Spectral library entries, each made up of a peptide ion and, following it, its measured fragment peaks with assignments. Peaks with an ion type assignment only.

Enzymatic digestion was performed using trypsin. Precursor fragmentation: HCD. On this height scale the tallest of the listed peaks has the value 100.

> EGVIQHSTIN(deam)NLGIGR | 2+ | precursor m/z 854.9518
m/z=110.072; intensity=22.0; label=imm(H)
m/z=175.120; intensity=11.0; label=y1
m/z=187.072; intensity=28.9; label=b2
m/z=232.142; intensity=15.0; label=y2
m/z=286.141; intensity=63.4; label=b3
m/z=399.226; intensity=10.9; label=b4
m/z=402.247; intensity=13.0; label=y4
m/z=591.818; intensity=25.8; label=y11++
m/z=629.376; intensity=100.0; label=y6
m/z=636.349; intensity=11.5; label=a6
m/z=646.842; intensity=17.0; label=y12-H2O++
m/z=647.338; intensity=22.2; label=y12-NH3++
m/z=664.344; intensity=17.8; label=b6
m/z=712.391; intensity=14.9; label=y13++
m/z=744.403; intensity=71.9; label=y7
m/z=845.952; intensity=34.2; label=p-H2O++
m/z=857.486; intensity=18.6; label=y8
m/z=958.535; intensity=30.2; label=y9
m/z=1045.568; intensity=84.4; label=y10
m/z=1182.628; intensity=70.4; label=y11
m/z=1293.663; intensity=17.1; label=y12-NH3
m/z=1310.685; intensity=24.6; label=y12
Probability correct: 0.98